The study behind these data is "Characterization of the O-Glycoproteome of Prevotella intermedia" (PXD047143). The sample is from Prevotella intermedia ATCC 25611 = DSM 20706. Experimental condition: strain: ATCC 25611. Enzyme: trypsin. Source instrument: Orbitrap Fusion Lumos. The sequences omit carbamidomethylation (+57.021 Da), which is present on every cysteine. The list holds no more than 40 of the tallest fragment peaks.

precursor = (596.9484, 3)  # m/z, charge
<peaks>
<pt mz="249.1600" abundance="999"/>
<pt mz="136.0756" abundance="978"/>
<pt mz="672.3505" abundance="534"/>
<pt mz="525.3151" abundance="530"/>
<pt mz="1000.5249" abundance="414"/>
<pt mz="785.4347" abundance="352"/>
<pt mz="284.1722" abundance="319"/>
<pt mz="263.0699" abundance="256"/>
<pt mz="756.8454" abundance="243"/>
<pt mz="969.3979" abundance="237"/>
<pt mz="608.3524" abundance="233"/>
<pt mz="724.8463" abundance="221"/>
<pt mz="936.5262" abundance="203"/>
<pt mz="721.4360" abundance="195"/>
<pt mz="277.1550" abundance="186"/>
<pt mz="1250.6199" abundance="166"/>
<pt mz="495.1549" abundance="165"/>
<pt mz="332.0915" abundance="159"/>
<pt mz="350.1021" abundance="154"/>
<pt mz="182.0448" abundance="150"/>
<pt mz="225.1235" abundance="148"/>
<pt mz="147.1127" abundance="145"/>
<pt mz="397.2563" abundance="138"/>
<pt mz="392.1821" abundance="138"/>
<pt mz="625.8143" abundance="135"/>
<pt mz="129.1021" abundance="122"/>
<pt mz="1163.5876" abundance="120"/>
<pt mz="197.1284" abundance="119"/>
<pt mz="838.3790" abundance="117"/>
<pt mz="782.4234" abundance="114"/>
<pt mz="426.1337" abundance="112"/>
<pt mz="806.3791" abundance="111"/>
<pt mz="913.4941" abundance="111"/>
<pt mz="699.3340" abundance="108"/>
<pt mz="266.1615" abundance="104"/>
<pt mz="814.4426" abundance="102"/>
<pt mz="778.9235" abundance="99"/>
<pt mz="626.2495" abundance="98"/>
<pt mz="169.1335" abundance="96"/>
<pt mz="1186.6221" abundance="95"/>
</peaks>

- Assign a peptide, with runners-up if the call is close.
  LYDM(+15.99)SYSQLM(+15.99)GALHK (confidence 99%)

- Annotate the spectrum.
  [(147.1127, "y1"), (284.1722, "y2"), (397.2563, "y3"), (525.3151, "y5"), (672.3505, "y6"), (785.4347, "y7"), (913.4941, "y8"), (1000.5249, "y9"), (1163.5876, "y10"), (1250.6199, "y11"), (625.8143, "y11^2+"), (699.3340, "y12^2+"), (756.8454, "y13^2+"), (838.3790, "y14^2+"), (277.1550, "b2"), (392.1821, "b3"), (626.2495, "b5"), (129.1021, "y1-H2O"), (266.1615, "y2-H2O"), (608.3524, "y6-CH4SO"), (721.4360, "y7-CH4SO"), (936.5262, "y9-CH4SO"), (1186.6221, "y11-CH4SO"), (724.8463, "y13-CH4SO^2+"), (806.3791, "y14-CH4SO^2+"), (249.1600, "a2"), (263.0699, "int DM(+15.99)"), (332.0915, "int DM(+15.99)S-H2O"), (350.1021, "int DM(+15.99)S"), (426.1337, "int YDM(+15.99)"), (136.0756, "imm. Y")]